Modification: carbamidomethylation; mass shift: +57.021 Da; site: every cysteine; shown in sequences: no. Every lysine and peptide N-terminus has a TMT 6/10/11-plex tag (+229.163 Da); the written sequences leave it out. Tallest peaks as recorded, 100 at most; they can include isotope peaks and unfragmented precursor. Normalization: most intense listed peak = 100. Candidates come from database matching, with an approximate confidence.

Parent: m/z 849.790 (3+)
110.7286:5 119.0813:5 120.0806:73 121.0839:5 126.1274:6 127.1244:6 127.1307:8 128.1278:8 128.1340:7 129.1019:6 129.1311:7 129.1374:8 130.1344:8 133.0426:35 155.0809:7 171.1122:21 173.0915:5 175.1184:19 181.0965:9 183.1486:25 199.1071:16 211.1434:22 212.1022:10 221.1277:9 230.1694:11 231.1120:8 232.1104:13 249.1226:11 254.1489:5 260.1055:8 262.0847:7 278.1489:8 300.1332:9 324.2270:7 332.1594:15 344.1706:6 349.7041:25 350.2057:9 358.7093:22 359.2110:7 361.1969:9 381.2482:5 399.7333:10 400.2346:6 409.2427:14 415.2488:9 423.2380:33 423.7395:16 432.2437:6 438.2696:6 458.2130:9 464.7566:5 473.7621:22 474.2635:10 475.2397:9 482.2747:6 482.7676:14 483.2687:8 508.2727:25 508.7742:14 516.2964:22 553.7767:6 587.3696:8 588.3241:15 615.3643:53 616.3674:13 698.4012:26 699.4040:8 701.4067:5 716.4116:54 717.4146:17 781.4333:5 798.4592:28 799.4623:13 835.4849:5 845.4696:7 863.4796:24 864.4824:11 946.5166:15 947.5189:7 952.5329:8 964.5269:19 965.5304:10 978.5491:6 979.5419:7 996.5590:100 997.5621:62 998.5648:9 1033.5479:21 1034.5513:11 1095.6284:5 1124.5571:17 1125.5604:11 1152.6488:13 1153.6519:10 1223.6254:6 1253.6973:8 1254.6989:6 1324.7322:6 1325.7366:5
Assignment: GQTVTFTCVATGVPTPIINWR (99%)
Mods: only the fixed ones | Molecular formula: C112[13C]4H184N29[15N]O32S | Matched intensity: 77% | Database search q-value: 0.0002 | Source protein: Basement membrane-specific heparan sulfate proteoglycan core protein (Hspg2, Q05793) | Protein positions: 421-441 | Precursor neutral mass: 2546.348 Da | Order taken from the database: G1-Q2, P14-T15
Annotation: 996.56 is y8 | 120.08 is Imm-F | 997.56 is y8+i | 716.41 is b5 | 615.36 is b4 | 133.04 is Imm-C(cam) | 798.46 is y6 | 698.40 is b5-H2O | 183.15 is internal PI-CO | 863.48 is b6 | 211.14 is internal PI | 516.30 is b3 | 171.11 is internal VA | 175.12 is y1 | 964.53 is b7 | 1124.56 is b8 | 717.41 is b5+i | 199.11 is internal PT | 946.52 is b7-H2O | 588.32 is y4 | 409.24 is internal PTPI | 799.46 is y6+i | 616.37 is b4+i | 232.11 is internal CV-CO | 1152.65 is y10 | 230.17 is whole tag | 864.48 is b6+i | 1125.56 is b8+i | 249.12 is internal TF | 1153.65 is y10+i | 399.73 is y6^2 | 965.53 is b7+i | 221.13 is internal TF-CO | 181.10 is internal PT-H2O | 458.21 is y3-NH3 | 475.24 is y3 | 998.56 is y8+2i | 361.20 is y2 | 415.25 is b2 | 231.11 is internal TF-H2O | 260.11 is internal CV | 127.13 is tag reporter | 587.37 is a4 | 130.13 is tag reporter | 128.13 is tag reporter | 129.14 is tag reporter | 1253.70 is y11 | 699.40 is b5-H2O+i | 947.52 is b7-H2O+i | 262.08 is internal TC | 324.23 is internal PII | 128.13 is tag reporter | 155.08 is internal AT-H2O | 979.54 is y8-NH3 | 129.13 is tag reporter | 845.47 is b6-H2O | 126.13 is tag reporter | 1254.70 is y11+i | 127.12 is tag reporter | 400.23 is y6^2+i | 344.17 is y2-NH3 | 438.27 is internal PIIN | 978.55 is y8-H2O | 1324.73 is y12 | 1223.63 is b9 | 1095.63 is y9 | 1325.74 is y12+i | 781.43 is y6-NH3 | 121.08 is Imm-F+i | 701.41 is y5 | 173.09 is internal AT | 835.48 is a6 | 254.15 is internal GVP

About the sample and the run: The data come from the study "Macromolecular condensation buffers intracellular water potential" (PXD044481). Organism: Mus musculus. Conditions of this sample: material: primary lung fibroblasts; tmt channels: control, hypoosmotic, hyperosmotic, low temperature, high temperature (duplicates) mixed in one run. Digest: trypsin. Measured on Q Exactive (HCD).